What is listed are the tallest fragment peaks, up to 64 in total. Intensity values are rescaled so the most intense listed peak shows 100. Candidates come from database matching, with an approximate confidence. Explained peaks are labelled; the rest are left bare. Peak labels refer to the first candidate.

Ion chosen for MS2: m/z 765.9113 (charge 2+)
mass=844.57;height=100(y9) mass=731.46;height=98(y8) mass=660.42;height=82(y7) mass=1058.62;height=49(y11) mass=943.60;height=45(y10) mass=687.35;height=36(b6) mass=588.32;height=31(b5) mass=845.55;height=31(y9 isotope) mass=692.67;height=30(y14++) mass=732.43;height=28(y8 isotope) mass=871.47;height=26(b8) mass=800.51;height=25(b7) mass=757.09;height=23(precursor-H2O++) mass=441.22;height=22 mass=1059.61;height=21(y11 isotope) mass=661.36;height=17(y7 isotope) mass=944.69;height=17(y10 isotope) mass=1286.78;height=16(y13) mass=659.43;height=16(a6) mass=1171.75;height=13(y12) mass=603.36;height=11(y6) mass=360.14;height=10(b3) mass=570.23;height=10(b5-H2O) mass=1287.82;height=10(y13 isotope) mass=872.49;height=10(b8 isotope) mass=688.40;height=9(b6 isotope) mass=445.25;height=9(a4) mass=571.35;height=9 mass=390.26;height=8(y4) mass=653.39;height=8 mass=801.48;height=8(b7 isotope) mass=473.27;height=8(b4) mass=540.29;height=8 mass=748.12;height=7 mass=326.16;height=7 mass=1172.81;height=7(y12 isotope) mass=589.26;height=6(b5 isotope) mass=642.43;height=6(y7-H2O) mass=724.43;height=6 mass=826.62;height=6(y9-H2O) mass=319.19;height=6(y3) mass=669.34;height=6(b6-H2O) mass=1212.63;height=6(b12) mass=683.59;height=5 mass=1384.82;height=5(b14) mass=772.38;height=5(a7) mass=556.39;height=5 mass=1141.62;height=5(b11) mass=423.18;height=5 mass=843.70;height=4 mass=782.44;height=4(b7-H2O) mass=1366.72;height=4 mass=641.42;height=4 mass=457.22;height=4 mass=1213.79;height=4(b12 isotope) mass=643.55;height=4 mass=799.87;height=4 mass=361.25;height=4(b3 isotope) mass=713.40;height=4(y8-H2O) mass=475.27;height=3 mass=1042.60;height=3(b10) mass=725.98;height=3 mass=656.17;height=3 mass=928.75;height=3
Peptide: FPDLDVIAGNVATAK - 0.99
Theoretical neutral mass: 1529.8090 Da | Intensity explained: 88% | Residues the ladder does not order: T13-A14

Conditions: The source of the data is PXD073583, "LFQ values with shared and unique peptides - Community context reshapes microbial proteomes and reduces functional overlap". Conditions of this sample: medium: YCFA medium. The digesting enzyme was trypsin. The fragmentation method was CID. Fragment tolerance: 0.5 m/z.